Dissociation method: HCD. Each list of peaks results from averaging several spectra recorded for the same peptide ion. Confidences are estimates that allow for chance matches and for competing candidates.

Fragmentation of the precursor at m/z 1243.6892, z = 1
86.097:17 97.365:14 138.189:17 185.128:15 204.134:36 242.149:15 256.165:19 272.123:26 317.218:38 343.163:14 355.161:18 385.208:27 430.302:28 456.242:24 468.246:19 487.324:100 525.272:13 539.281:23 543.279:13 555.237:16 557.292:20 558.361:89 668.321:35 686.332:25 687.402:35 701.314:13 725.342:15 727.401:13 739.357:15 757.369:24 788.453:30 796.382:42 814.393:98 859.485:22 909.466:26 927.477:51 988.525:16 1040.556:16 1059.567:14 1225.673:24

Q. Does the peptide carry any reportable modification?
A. No, there is none to report.

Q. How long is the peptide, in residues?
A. Residue count: 13.

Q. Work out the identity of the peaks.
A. [(204.134, "y2+ +GK"), (317.218, "y3+ +L"), (430.302, "y4+ +L"), (487.324, "y5+ +G"), (558.361, "y6+ +A"), (687.402, "y7+ +E"), (788.453, "y8+ +T"), (859.485, "y9+ +A"), (988.525, "y10+ +E"), (1059.567, "y11+ +A"), (185.128, "b2+ +AI"), (256.165, "b3+ +A"), (385.208, "b4+ +E"), (456.242, "b5+ +A"), (557.292, "b6+ +T"), (686.332, "b7+ +E"), (757.369, "b8+ +A"), (814.393, "b9+ +G"), (927.477, "b10+ +L"), (1040.556, "b11+ +L"), (539.281, "b6-H2O+"), (668.321, "b7-H2O+"), (739.357, "b8-H2O+"), (796.382, "b9-H2O+"), (909.466, "b10-H2O+"), (1225.673, "precursor-H2O+"), (242.149, "int(AGL)"), (272.123, "int(AEA)"), (86.097, "immonium L/I")]

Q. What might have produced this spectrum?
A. AIAEATEAGLLGK - 99%

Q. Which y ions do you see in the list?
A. y2, y3, y4, y5, y6, y7, y8, y9, y10 and y11.